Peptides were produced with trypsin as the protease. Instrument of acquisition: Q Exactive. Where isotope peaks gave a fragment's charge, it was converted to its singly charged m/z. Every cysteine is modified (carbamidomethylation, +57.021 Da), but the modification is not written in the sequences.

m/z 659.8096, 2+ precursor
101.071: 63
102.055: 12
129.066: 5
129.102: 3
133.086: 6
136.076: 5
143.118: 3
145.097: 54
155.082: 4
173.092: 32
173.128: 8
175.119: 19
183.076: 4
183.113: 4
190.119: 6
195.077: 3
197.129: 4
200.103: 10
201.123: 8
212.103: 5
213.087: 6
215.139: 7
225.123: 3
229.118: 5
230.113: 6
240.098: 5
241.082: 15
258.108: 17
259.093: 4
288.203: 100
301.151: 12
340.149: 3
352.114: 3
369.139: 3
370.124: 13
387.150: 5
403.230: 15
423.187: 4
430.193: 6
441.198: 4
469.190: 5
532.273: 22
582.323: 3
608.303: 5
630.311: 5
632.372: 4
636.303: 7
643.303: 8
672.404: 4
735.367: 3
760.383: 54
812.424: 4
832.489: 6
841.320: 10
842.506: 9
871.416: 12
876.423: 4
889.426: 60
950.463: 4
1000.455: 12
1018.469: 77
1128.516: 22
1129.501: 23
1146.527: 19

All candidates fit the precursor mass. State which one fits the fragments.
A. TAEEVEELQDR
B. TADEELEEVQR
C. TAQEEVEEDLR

The peptide is TAQEEVEEDLR (C).

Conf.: 0.99
Explained peaks:
imm. Q: 101.071
imm. E: 102.055
a2: 145.097
b2-H2O: 155.082
b2: 173.092
y1: 175.119
int. AQ: 200.103
int. EV-CO: 201.123
int. EV: 229.118
int. QE-CO: 230.113
int. QE-H2O: 240.098
int. EE-H2O: 241.082
int. QE: 258.108
int. EE: 259.093
y2: 288.203
b3: 301.151
int. QEE-H2O: 369.139
int. QEE: 387.150
y3: 403.230
b4: 430.193
y4: 532.273
y5-H2O: 643.303
y6: 760.383
y7-H2O: 871.416
y7: 889.426
y8-H2O: 1000.455
y8: 1018.469
y9-H2O: 1128.516
y9-NH3: 1129.501
y9: 1146.527